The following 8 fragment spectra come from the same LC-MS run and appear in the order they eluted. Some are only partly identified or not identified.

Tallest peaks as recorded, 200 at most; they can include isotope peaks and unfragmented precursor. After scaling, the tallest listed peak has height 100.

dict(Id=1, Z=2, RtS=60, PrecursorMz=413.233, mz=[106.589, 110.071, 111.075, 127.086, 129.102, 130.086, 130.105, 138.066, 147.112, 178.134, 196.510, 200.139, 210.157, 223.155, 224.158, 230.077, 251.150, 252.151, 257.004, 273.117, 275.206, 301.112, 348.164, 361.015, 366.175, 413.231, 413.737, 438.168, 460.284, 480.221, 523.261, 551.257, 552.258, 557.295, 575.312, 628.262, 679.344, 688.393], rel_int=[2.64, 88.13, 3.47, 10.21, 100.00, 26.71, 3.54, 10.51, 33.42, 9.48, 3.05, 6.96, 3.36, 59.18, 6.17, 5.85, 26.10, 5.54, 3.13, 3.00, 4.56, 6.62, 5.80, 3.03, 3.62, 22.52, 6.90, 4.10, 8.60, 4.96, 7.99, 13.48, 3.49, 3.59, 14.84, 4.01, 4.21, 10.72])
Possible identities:
  HENGIKK, probability 65%
Peaks accounted for:
110.071	immonium H
111.075	immonium H isotope
129.102	y1-H2O
130.086	y1-NH3
130.105	y1-H2O isotope
147.112	y1
223.155	y4 2+
275.206	y2
301.112	int ENG
413.231	parent 2+
413.737	parent 2+ isotope
438.168	b4
523.261	a5
551.257	b5
552.258	b5 isotope
679.344	b6
688.393	y6

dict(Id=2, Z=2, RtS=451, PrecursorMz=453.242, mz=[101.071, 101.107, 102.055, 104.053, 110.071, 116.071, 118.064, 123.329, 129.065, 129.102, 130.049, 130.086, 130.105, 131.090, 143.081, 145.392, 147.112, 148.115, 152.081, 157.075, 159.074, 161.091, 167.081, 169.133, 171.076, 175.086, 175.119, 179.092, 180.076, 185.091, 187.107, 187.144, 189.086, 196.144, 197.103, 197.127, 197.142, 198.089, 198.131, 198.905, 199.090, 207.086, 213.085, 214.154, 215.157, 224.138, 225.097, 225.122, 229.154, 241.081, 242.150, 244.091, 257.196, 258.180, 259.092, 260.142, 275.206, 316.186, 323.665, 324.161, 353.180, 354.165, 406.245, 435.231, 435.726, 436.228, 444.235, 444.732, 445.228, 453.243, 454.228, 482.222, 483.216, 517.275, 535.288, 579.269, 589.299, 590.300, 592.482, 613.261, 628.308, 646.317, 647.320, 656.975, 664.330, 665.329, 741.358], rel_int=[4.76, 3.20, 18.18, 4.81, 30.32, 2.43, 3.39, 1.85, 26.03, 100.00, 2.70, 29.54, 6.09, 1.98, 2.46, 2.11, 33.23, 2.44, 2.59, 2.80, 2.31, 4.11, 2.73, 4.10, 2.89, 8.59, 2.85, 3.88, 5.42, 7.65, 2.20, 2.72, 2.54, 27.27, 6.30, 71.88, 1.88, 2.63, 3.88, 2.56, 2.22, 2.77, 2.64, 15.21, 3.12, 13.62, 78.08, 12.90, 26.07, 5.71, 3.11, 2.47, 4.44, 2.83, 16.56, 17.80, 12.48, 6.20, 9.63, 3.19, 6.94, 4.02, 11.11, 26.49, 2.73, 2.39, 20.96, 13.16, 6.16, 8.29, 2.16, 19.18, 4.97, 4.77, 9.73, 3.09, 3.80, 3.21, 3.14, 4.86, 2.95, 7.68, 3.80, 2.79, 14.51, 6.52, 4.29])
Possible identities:
  QIEEMKK, probability 95%
Peaks accounted for:
101.071	a1
101.107	immonium K
102.055	immonium E
104.053	immonium M
129.102	y1-H2O
130.086	y1-NH3
130.105	y1-H2O isotope
131.090	y1-NH3 isotope
147.112	y1
148.115	y1 isotope
214.154	a2
215.157	a2 isotope
224.138	b2-H2O
225.122	b2-NH3
242.150	b2
257.196	y2-H2O
258.180	y2-NH3
275.206	y2
323.665	y5-H2O 2+
353.180	b3-H2O
354.165	b3-NH3
406.245	y3
444.235	parent-H2O 2+
482.222	b4-H2O
517.275	y4-H2O
535.288	y4
613.261	b5-H2O
646.317	y5-H2O
647.320	y5-H2O isotope
664.330	y5
665.329	y5 isotope
741.358	b6-H2O

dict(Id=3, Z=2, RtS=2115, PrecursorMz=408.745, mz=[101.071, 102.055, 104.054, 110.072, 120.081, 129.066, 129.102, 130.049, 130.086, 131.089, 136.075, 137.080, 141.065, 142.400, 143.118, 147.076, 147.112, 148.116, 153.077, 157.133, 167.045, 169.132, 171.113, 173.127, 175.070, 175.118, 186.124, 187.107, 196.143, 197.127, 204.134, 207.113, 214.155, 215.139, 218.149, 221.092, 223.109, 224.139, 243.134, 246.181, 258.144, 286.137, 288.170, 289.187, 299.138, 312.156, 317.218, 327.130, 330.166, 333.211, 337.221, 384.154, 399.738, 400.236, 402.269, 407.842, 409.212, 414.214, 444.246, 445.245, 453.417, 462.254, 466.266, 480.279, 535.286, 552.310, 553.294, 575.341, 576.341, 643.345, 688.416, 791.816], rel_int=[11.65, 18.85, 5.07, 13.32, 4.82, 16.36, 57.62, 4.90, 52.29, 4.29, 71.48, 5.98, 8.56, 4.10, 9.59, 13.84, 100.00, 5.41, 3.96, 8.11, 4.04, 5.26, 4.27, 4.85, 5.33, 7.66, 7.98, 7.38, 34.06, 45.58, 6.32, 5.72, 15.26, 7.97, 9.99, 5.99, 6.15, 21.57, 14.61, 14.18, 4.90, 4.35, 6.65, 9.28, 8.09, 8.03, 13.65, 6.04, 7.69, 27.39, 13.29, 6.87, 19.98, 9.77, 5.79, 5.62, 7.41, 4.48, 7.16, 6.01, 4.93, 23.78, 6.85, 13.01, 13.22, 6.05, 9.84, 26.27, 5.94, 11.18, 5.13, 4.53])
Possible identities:
  QLLESVK, probability 60%
  QILESVK, probability 35%
Peaks accounted for, assuming the first:
101.071	a1
102.055	immonium E
129.102	y1-H2O
130.086	y1-NH3
131.089	y1-NH3 isotope
147.112	y1
148.116	y1 isotope
214.155	a2
224.139	b2-H2O
246.181	y2
288.170	y5 2+
312.156	int LES-H2O
330.166	int LES
333.211	y3
337.221	b3-H2O
399.738	parent-H2O 2+
400.236	parent-H2O 2+ isotope
444.246	y4-H2O
462.254	y4
466.266	b4-H2O
553.294	b5-H2O
575.341	y5
576.341	y5 isotope
688.416	y6

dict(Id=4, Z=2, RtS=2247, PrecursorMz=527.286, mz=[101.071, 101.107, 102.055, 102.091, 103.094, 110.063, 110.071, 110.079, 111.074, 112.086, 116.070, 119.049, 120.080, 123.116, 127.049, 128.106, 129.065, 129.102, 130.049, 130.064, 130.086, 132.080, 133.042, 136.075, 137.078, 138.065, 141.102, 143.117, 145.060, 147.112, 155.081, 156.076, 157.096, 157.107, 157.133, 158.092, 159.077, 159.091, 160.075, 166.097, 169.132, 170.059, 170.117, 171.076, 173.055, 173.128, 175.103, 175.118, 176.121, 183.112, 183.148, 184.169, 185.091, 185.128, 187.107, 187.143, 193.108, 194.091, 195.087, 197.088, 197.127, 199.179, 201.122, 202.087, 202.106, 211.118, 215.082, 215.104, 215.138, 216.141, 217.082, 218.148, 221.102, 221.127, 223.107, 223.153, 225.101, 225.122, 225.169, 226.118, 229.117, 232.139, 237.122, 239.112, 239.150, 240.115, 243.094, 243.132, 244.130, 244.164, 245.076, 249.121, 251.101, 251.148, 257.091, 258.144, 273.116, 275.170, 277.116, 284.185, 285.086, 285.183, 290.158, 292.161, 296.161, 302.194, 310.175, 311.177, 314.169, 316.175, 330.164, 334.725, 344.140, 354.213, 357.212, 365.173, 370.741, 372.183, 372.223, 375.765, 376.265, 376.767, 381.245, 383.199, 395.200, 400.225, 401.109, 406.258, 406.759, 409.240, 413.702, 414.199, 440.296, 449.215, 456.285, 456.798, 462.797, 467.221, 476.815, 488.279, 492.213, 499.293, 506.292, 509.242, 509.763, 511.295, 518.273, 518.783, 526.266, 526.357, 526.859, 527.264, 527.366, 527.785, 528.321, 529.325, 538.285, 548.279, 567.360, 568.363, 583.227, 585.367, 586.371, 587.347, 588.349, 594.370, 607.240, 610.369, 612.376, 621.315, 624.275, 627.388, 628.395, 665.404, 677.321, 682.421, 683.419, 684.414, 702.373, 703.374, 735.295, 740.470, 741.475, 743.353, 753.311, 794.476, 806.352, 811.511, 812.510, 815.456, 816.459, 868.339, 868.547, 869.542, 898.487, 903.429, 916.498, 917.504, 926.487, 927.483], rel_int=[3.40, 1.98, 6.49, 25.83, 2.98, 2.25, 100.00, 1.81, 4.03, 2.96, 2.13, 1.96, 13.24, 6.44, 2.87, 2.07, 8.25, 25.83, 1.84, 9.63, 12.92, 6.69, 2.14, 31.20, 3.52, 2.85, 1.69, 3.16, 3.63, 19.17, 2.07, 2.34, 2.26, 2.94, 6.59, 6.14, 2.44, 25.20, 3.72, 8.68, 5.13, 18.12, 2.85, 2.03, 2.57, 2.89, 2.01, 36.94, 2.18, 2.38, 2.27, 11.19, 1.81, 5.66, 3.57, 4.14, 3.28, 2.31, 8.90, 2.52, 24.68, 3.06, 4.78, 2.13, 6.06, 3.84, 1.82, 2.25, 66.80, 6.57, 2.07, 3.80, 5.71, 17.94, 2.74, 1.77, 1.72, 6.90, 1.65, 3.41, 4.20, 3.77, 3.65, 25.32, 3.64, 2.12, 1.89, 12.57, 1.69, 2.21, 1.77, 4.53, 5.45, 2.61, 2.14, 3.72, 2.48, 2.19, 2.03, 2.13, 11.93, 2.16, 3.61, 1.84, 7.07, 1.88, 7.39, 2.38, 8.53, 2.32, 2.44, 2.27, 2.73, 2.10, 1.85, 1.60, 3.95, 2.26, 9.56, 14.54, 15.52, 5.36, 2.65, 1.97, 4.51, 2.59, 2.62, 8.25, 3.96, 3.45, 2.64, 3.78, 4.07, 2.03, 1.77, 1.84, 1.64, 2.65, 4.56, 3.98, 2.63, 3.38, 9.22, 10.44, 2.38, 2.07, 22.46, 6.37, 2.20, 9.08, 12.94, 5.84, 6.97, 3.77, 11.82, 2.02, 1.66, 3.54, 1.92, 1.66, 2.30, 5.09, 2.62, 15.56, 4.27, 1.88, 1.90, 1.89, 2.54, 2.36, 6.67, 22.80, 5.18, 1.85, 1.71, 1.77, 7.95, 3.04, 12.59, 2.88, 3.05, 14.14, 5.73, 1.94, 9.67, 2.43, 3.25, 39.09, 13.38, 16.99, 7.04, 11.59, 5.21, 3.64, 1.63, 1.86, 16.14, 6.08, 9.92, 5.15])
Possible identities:
  HTIDVVVDR, probability 95%
Peaks accounted for:
110.071	immonium H
111.074	immonium H isotope
112.086	immonium R-NH3
157.107	y1-H2O
158.092	y1-NH3
175.118	y1
176.121	y1 isotope
211.118	a2
221.102	b2-H2O
239.112	b2
240.115	b2 isotope
273.116	y2-NH3
314.169	int DVV
330.164	int TID
372.183	y3-NH3
449.215	b4-H2O
467.221	b4
488.279	y4
548.279	b5-H2O
587.347	y5
588.349	y5 isotope
702.373	y6
703.374	y6 isotope
815.456	y7
816.459	y7 isotope
898.487	y8-H2O
916.498	y8
917.504	y8 isotope

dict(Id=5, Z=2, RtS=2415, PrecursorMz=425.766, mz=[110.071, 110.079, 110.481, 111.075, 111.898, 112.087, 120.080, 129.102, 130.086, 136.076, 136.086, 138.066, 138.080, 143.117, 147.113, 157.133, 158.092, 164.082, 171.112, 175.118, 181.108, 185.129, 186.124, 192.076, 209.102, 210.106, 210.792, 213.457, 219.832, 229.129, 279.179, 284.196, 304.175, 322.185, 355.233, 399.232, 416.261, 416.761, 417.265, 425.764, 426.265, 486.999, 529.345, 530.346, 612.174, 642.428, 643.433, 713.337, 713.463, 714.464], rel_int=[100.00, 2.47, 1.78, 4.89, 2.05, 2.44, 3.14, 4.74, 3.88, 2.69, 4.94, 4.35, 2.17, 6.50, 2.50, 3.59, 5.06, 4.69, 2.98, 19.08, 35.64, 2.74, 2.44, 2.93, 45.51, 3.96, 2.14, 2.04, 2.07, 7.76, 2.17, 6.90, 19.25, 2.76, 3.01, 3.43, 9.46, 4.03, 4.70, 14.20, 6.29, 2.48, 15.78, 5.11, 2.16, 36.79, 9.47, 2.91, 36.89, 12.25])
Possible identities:
  HALLGLAR, probability 95%
Peaks accounted for:
110.071	immonium H
111.075	immonium H isotope
112.087	immonium R-NH3
143.117	int LG-CO
157.133	int AL-CO
158.092	y1-NH3
171.112	int LG
175.118	y1
181.108	a2
185.129	int AL
209.102	b2
210.106	b2 isotope
229.129	y2-NH3
284.196	int LLG
304.175	b3-H2O
322.185	b3
355.233	int ALLG
399.232	y4-NH3
416.261	y4
417.265	y4 isotope
425.764	parent 2+
426.265	parent 2+ isotope
529.345	y5
530.346	y5 isotope
642.428	y6
643.433	y6 isotope
713.463	y7
714.464	y7 isotope

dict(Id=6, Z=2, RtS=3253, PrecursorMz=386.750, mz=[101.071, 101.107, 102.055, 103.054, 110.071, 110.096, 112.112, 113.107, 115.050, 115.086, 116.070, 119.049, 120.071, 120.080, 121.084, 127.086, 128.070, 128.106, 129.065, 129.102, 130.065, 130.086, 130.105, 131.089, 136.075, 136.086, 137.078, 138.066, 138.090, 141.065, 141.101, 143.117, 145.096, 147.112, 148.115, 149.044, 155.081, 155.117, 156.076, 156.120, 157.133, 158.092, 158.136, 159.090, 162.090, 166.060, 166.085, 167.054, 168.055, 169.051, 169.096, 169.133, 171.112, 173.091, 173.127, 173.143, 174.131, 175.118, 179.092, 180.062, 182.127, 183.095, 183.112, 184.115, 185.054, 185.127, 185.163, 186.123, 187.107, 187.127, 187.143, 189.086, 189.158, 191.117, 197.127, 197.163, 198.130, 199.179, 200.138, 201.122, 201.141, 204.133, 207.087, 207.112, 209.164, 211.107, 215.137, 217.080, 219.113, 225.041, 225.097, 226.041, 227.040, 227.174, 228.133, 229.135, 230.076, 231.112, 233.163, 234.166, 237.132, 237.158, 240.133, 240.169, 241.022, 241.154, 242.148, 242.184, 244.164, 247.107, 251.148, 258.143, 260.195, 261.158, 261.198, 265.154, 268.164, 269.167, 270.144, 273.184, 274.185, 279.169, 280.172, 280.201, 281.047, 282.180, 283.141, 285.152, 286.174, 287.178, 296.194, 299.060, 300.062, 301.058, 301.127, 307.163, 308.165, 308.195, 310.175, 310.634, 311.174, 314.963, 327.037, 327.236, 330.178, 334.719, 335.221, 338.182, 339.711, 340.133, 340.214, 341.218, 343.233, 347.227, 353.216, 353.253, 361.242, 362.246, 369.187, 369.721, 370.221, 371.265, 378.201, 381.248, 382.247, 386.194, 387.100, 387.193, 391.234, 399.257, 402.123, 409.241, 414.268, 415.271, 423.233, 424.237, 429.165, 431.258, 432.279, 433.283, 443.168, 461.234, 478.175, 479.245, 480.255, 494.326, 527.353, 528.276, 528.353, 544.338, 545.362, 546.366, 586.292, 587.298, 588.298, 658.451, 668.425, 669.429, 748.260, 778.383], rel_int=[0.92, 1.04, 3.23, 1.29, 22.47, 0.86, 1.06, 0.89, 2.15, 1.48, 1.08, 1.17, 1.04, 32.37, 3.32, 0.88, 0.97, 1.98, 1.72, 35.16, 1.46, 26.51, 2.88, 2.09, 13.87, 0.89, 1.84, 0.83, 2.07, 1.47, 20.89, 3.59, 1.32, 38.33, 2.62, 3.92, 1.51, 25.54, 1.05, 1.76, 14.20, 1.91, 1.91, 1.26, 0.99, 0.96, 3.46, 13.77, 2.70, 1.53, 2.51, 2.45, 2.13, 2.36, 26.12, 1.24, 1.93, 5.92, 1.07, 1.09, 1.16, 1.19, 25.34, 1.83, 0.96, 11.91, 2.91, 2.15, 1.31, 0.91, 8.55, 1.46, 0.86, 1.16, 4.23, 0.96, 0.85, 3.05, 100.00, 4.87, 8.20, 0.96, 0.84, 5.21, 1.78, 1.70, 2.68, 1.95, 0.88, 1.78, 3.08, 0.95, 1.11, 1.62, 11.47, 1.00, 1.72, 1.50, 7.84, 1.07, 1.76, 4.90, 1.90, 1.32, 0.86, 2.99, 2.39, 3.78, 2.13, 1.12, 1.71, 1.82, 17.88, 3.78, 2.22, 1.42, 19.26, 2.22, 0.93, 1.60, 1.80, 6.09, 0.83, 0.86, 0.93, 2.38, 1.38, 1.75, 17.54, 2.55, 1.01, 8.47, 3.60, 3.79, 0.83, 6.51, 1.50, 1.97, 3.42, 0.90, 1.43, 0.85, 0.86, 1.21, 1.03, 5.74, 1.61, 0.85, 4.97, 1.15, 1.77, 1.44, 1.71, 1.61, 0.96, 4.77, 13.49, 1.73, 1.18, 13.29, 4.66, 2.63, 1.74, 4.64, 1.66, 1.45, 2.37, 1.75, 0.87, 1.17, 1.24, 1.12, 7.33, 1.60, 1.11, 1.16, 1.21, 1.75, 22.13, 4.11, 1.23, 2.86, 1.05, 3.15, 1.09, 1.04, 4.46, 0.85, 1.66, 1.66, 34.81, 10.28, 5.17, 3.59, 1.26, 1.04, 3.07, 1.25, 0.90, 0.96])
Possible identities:
  NILATIK, probability 75%
Peaks accounted for:
101.107	immonium K
129.102	y1-H2O
130.086	y1-NH3
130.105	y1-H2O isotope
131.089	y1-NH3 isotope
147.112	y1
148.115	y1 isotope
200.138	a2
201.141	a2 isotope
211.107	b2-NH3
228.133	b2
229.135	b2 isotope
242.184	y2-H2O
260.195	y2
261.198	y2 isotope
268.164	int LAT-H2O
269.167	int LAT-H2O isotope
273.184	y5 2+
286.174	int LAT
287.178	int LAT isotope
343.233	y3-H2O
361.242	y3
362.246	y3 isotope
399.257	int ILAT
414.268	y4-H2O
415.271	y4-H2O isotope
432.279	y4
433.283	y4 isotope
527.353	y5-H2O
528.353	y5-H2O isotope
545.362	y5
546.366	y5 isotope
658.451	y6

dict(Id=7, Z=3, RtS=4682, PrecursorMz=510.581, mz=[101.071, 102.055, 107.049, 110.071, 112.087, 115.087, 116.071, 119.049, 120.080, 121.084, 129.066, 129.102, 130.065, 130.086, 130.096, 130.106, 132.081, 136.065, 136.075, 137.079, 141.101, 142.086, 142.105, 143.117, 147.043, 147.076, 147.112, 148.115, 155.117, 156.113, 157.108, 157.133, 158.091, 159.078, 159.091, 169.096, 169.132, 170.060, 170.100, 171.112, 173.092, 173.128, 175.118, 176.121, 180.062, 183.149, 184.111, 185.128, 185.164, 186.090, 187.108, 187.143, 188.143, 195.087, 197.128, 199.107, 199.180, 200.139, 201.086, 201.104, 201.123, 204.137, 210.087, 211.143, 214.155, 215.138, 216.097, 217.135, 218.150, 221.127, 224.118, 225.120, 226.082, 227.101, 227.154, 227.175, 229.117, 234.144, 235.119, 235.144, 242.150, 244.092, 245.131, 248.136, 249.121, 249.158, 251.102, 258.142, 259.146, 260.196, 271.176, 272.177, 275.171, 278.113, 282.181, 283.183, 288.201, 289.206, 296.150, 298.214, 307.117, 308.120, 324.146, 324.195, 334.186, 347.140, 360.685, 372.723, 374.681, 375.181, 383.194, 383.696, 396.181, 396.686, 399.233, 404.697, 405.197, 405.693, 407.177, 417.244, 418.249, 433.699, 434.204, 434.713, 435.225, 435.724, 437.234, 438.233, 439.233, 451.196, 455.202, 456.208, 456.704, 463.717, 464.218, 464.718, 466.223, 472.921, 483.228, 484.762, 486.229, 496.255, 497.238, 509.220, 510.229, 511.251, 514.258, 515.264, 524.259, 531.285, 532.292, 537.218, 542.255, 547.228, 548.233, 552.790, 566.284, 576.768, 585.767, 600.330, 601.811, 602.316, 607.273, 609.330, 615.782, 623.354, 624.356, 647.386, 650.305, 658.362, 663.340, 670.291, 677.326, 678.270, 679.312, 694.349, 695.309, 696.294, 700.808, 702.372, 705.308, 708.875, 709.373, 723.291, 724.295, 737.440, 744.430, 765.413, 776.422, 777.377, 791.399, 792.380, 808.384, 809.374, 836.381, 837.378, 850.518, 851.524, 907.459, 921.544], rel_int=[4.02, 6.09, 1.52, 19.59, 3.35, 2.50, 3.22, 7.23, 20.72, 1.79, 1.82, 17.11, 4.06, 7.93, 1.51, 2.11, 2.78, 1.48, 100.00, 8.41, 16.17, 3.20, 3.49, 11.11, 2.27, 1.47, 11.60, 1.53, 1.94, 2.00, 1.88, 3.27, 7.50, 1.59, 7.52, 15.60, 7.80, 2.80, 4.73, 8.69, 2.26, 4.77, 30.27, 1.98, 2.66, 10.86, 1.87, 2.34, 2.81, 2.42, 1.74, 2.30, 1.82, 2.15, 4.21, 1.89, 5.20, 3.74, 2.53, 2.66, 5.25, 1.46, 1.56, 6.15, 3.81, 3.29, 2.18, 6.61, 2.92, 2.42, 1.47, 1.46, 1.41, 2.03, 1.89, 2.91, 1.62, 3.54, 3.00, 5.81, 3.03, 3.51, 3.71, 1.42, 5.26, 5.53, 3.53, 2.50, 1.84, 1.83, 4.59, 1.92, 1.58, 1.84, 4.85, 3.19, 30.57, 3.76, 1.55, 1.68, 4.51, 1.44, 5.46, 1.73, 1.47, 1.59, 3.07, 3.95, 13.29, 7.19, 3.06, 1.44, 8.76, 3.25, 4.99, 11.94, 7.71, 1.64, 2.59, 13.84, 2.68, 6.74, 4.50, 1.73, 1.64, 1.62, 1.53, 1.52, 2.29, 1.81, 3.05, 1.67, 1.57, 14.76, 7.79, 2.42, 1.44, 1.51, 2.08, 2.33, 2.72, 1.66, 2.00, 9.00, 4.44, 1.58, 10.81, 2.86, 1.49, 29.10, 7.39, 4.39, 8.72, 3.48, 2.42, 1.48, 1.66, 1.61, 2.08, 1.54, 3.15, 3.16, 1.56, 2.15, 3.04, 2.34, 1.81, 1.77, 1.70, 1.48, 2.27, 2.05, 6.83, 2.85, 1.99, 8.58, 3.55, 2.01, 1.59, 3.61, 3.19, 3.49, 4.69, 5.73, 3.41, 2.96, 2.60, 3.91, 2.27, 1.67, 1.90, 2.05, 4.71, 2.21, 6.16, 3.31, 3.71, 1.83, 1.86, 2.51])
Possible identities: no confident match

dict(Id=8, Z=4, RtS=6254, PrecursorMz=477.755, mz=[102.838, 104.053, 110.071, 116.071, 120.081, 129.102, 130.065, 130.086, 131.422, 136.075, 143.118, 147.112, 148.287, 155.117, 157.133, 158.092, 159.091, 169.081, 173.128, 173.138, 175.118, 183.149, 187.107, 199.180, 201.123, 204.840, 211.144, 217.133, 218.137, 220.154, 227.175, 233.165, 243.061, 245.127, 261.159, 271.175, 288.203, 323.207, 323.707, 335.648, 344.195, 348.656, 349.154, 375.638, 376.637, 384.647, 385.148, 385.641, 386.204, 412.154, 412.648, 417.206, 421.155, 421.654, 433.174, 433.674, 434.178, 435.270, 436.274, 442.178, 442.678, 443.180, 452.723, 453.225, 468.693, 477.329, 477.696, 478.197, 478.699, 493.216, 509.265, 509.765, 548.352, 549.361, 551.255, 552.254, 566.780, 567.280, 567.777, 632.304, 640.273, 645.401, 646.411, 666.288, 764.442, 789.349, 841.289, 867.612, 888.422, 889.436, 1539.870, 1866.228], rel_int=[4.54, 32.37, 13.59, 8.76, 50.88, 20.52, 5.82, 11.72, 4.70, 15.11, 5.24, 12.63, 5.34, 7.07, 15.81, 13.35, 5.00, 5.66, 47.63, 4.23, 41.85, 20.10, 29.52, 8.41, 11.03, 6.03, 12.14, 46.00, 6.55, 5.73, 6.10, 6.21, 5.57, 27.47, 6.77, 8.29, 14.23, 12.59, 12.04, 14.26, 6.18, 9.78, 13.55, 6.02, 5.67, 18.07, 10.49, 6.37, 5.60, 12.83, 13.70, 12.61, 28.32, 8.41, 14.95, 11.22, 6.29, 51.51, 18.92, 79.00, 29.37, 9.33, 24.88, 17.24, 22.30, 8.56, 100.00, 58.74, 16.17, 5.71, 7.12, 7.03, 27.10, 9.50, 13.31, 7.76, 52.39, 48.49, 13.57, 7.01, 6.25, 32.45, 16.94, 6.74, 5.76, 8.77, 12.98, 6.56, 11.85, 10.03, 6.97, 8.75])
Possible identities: no reliable match

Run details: Digestion enzyme: trypsin. Spectra from Q Exactive, fragmentation method HCD.